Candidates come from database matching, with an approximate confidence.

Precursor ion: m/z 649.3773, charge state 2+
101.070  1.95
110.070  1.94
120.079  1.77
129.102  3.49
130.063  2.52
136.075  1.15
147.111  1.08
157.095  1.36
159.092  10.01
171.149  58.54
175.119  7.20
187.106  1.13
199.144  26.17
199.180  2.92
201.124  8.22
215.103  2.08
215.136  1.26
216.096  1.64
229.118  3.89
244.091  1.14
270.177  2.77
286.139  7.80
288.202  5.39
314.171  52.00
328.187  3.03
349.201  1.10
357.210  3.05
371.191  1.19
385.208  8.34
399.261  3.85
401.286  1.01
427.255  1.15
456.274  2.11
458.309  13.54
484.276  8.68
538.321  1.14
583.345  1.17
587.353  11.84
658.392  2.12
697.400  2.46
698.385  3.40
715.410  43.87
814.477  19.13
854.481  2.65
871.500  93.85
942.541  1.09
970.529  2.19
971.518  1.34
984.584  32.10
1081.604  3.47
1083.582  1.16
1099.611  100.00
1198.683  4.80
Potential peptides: {"VVDLGVQEGIIR": 0.99}
Molecular formula: C57H100N16O18
Precursor error: -0.1 ppm
Explained intensity: 93%
Source protein: Cytosol non-specific dipeptidase (Fjoh_2400, A5FH86)
Protein positions: 312-323
Protein's organism: Flavobacterium johnsoniae
Assignments: {"y1": 175.119, "y2": 288.202, "y3": 401.286, "y4": 458.309, "y5": 587.353, "y6": 715.410, "y7": 814.477, "y8": 871.500, "y9": 984.584, "y10": 1099.611, "y11": 1198.683, "b2": 199.144, "b3": 314.171, "b4": 427.255, "b5": 484.276, "b6": 583.345, "y6-H2O": 697.400, "y6-NH3": 698.385, "y6-H2O^2": 349.201, "y8-NH3": 854.481, "y10-H2O": 1081.604, "a2": 171.149, "a4": 399.261, "internal GV-CO": 129.102, "internal GV": 157.095, "internal VD-CO": 187.106, "internal DL-CO": 201.124, "internal VD": 215.103, "internal DL": 229.118, "internal DLG": 286.139, "internal VDL": 328.187, "internal VDLG": 385.208, "Q immonium": 101.070}

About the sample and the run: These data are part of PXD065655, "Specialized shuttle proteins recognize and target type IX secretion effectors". This sample is of Flavobacterium johnsoniae origin. Recorded for this sample: strain: CJ1827 (streptomycin-resistant derivative of ATCC 17061); material: cell lysate; medium: Casitone Yeast Extract (CYE); extract: anti-GFP co-immunoprecipitation after DSSO cross-linking. Proteins were cut into peptides with trypsin. The peptides were measured on Q Exactive Plus. The software merged each recognised isotope cluster into one peak at charge 1.